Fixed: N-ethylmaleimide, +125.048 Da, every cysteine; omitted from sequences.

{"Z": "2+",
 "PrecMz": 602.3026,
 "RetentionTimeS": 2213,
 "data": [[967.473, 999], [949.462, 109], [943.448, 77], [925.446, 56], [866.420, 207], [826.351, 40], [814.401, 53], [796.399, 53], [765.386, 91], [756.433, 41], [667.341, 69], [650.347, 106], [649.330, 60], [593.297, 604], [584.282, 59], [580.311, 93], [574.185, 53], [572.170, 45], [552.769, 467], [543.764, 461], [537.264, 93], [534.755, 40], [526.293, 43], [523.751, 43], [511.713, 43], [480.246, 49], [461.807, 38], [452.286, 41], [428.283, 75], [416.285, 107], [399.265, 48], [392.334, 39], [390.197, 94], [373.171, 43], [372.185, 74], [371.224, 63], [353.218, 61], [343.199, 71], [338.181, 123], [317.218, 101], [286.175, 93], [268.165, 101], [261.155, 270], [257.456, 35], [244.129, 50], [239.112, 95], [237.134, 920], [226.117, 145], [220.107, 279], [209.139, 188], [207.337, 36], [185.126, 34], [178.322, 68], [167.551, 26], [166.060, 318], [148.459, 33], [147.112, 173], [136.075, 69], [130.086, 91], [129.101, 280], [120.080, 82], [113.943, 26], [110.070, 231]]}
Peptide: VHTTDLFENK [confident, 99%]
Modified residues: none | Calculated monoisotopic mass: 1202.5932 Da | Error: -2.1 ppm | Explained intensity: 71% | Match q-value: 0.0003 | Residues the ladder does not order: T4-D5
Fragment assignments: 110.070 immonium H, 120.080 immonium F, 129.101 y1-H2O, 130.086 y1-NH3, 147.112 y1, 209.139 a2, 237.134 b2, 239.112 internal-HT, 244.129 y2-NH3, 261.155 y2, 338.181 b3, 372.185 y3-H2O, 373.171 y3-NH3, 390.197 y3, 537.264 y4, 543.764 y9-H2O^2+, 552.769 y9^2+, 593.297 parent-H2O^2+, 649.330 b6-H2O, 650.347 y5, 667.341 b6, 796.399 b7-H2O, 814.401 b7, 866.420 y7, 925.446 b8-H2O, 943.448 b8, 949.462 y8-H2O, 967.473 y8

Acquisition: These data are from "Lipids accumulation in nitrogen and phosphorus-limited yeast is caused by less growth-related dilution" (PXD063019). Species listed for the study: Yarrowia lipolytica and Rhodotorula toruloides. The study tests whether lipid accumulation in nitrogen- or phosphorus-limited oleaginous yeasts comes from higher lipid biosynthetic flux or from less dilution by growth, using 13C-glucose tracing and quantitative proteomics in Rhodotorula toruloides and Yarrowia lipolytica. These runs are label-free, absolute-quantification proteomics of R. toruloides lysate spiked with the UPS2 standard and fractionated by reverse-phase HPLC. Digested with trypsin. The fragments were produced by HCD.